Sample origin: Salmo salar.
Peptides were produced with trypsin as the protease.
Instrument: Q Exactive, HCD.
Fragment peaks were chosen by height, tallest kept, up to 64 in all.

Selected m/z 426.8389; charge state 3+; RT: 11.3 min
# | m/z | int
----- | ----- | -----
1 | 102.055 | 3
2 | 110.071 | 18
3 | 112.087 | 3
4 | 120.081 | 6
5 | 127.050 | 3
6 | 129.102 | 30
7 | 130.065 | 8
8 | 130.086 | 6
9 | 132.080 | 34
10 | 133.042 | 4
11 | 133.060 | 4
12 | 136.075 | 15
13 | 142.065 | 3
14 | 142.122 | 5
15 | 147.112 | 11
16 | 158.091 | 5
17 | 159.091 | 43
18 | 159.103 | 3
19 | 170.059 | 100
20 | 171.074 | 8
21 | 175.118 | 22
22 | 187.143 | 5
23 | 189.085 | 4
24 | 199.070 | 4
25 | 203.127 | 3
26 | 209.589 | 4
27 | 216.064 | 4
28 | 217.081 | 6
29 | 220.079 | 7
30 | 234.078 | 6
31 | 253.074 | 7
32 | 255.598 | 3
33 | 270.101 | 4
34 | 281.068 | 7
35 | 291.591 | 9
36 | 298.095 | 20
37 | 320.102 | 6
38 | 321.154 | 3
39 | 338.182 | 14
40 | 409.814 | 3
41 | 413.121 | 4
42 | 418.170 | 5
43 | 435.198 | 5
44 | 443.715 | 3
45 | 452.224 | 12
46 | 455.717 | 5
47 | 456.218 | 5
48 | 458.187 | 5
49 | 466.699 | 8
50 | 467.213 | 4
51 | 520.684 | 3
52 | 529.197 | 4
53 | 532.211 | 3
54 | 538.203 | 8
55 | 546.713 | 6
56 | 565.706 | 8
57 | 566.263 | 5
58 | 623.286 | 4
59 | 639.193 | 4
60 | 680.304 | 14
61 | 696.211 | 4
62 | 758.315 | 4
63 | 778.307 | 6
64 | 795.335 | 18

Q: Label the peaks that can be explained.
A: 175.118 [y1 +R], 338.182 [y2 +Y], 452.224 [y3 +N], 566.263 [y4 +N], 623.286 [y5 +G], 680.304 [y6 +G], 795.335 [y7 +D], 466.699 [y8^2 +H], 546.713 [y9^2 +C[+57.0215]], 158.091 [y1-NH3], 321.154 [y2-NH3], 435.198 [y3-NH3], 778.307 [y7-NH3], 458.187 [y8-NH3^2], 538.203 [y9-NH3^2], 413.121 [C[+57.0215]HD internal], 110.071 [imm. H], 112.087 [imm. R-NH3], 133.042 [imm. C(cam)], 136.075 [imm. Y], 159.091 [imm. W]

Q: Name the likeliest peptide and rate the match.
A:
1. WC[+57.0215]HDGGNNYR, probability 99%

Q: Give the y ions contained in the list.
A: y1, y2, y3, y4, y5, y6, y7, y8 and y9.

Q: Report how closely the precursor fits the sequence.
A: Referenced to the computed m/z of 426.8405, the error is -3.7 ppm.